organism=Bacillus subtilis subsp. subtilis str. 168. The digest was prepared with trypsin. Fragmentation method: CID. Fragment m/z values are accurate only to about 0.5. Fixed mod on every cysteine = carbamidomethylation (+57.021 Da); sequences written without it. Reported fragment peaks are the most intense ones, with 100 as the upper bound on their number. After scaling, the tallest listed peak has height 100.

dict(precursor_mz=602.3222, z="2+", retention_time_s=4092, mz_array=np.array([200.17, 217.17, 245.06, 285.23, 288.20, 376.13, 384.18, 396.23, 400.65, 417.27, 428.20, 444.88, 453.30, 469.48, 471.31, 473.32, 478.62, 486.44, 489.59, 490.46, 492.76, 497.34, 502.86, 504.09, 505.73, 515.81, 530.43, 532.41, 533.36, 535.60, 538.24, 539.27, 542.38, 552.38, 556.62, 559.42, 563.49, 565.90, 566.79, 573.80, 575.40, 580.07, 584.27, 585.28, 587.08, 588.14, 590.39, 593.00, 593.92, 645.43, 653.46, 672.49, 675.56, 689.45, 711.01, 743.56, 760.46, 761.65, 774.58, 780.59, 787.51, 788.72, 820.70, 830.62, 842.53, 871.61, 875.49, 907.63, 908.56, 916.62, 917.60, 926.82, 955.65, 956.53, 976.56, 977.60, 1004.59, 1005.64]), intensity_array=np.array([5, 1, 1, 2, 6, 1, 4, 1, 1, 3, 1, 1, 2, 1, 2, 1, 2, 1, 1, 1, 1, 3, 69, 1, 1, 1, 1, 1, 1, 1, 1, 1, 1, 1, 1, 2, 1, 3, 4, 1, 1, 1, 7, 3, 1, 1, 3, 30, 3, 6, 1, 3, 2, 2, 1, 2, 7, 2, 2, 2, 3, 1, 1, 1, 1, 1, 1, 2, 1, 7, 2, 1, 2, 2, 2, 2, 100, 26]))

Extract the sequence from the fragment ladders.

Converting the precursor at m/z 602.3222 (2+) to neutral mass gives 1202.630 Da.

Reading the y ions from the C-terminus, with water plus a proton (19.018) as the start:
y2 288.20: +269.18 = a gap (could be L/I + R, in either order)
y3 417.27: +129.07 = E
y5 645.43: +228.16 = a gap (could be D + L/I, or E + V, or M + P, or N + N, in either order)
y6 760.46: +115.03 = D
y7 907.63: +147.17 = F
y8 1004.59: +96.96 = P
From the final y ion to the full peptide (MH+): 199.05 = a gap (could be A + K/Q, in either order)

b-ion series, N-terminus onward, starting at 1.007 (a proton):
b2 200.17: +199.16 = a gap (could be A + K/Q, in either order)
b(n) 672.49: +472.32 = a gap, not read here
b(n) 787.51: +115.02 = D
b(n) 916.62: +129.11 = E
Remaining mass between the last b ion and MH+ - H2O: 269.01 = a gap (could be L/I + R, in either order)

The complement of y 645.43 lies 113.28 from b 672.49: L/I

So far the sequence reads [199.16 Da]PFDLDE[269.18 Da], with masses in place of the unread parts. L = Leu or Ile.

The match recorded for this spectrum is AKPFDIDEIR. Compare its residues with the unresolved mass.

199.16 Da is AK, whose residues add up to 199.132.
269.18 Da is IR, whose residues add up to 269.185.
The peptide's calculated mass is 1202.630 Da.

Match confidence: very high, 99%
Peak labels:
b2: 200.17
y2: 288.20
y3: 417.27
y8 2+: 502.86
y9 2+: 566.79
precursor-H2O 2+: 593.00
y5: 645.43
b6: 672.49
y6: 760.46
y6 isotope: 761.65
b7: 787.51
y7: 907.63
y7 isotope: 908.56
b8: 916.62
b8 isotope: 917.60
y8: 1004.59
y8 isotope: 1005.64